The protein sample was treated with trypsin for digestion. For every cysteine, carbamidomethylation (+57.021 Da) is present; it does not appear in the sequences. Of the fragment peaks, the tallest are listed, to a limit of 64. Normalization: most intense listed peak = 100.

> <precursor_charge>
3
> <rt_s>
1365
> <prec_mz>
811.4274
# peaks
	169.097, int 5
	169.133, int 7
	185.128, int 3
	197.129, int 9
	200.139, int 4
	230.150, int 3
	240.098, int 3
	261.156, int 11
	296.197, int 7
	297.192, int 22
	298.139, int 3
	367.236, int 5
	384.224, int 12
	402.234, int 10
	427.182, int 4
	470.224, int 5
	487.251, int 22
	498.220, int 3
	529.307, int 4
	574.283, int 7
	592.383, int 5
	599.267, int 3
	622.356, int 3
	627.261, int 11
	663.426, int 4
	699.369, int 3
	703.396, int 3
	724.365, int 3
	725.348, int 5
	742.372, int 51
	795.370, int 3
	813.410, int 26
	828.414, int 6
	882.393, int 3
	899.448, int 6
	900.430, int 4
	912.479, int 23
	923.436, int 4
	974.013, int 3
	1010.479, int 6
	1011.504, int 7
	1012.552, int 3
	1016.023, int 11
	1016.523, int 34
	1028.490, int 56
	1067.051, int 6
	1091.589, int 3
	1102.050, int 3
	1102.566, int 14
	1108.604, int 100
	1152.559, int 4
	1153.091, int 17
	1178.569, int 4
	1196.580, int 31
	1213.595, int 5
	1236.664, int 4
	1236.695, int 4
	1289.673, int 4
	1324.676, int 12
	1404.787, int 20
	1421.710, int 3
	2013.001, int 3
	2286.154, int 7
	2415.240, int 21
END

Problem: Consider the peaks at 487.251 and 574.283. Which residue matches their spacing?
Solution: gap=87.032; residue=serine (S); residue mass=87.032

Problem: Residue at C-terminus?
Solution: Lysine, symbol K.

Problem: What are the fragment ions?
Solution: 261.156: y2 +NK | 487.251: y4 +PE | 574.283: y5 +S | 742.372: y7 +PA | 813.410: y8 +A | 912.479: y9 +V | 1108.604: y11 +PV | 1236.695: y12 +K | 1404.787: y14 +PA | 1016.023: y20 2+ | 230.150: b2 +KT | 402.234: b4 +AT | 699.369: b7 +PAE | 828.414: b8 +E | 899.448: b9 +A | 1028.490: b10 +E | 1196.580: b12 +PA | 1324.676: b13 +K | 2286.154: b23 | 470.224: y4-NH3 | 724.365: y7-H2O | 725.348: y7-NH3 | 384.224: b4-H2O | 1010.479: b10-H2O | 1178.569: b12-H2O | 169.097: internal PA | 169.133: internal PV-CO | 197.129: internal PV | 200.139: internal AK | 296.197: internal PVV | 297.192: internal PAK | 298.139: internal PAE | 367.236: internal PVVA | 427.182: internal PAEE | 498.220: internal PAEEA | 592.383: internal PAKPVV | 627.261: internal PAEEAE

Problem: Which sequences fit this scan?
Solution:
* KTATPAEEAEPAKPVVAPASPENK - 99%

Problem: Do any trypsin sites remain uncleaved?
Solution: Yes; the enzyme missed 1, after K1.

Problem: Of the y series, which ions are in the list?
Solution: y2, y4, y5, y7, y8, y9, y11, y12, y14 and y20.